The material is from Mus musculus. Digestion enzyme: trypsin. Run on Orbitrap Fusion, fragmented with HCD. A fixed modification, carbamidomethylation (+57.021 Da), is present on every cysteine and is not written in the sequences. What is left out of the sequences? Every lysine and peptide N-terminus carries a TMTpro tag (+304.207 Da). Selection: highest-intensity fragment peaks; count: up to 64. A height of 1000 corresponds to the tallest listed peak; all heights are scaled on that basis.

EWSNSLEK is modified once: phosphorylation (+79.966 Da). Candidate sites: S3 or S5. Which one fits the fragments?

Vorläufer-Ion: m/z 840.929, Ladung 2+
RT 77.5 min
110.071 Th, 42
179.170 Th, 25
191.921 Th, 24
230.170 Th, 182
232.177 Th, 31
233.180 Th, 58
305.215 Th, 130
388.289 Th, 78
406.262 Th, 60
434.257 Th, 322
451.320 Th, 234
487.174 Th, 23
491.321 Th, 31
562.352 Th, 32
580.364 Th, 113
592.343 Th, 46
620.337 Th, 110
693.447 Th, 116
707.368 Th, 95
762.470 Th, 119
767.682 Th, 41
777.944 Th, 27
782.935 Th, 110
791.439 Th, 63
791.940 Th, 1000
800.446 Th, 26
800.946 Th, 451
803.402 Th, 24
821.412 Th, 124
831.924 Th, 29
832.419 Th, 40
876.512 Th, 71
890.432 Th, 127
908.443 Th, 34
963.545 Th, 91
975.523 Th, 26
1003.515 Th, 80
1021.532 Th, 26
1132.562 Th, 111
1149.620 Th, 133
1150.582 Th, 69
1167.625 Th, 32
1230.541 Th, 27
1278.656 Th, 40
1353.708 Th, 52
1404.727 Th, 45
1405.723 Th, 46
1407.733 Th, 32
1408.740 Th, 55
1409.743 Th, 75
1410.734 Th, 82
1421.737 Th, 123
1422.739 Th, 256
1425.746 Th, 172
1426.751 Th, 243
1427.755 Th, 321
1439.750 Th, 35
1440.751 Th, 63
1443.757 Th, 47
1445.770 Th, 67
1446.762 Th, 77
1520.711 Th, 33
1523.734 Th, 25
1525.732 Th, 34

Placement on S5 fits b3 at 707.368 and b4 at 821.412; placement on S3 does not. The modification lies on S5, hence EWSNS(+79.97)LEK.

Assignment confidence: very strong, 99%
What each peak is: cleaved tag 305.22; a1 406.26; b1 434.26; y1 451.32; y2-H2O 562.35; y2 580.36; a2 592.34; b2 620.34; y3 693.45; b3 707.37; y4-H3PO4 762.47; parent-H3PO4++ 791.94; b4-H2O 803.40; b4 821.41; parent-H2O++ 831.92; parent-NH3++ 832.42; y5-H3PO4 876.51; b5-H3PO4 890.43; y6-H3PO4 963.55; b6-H3PO4 1003.52; b7-H3PO4 1132.56; y7-H3PO4 1149.62; b7 1230.54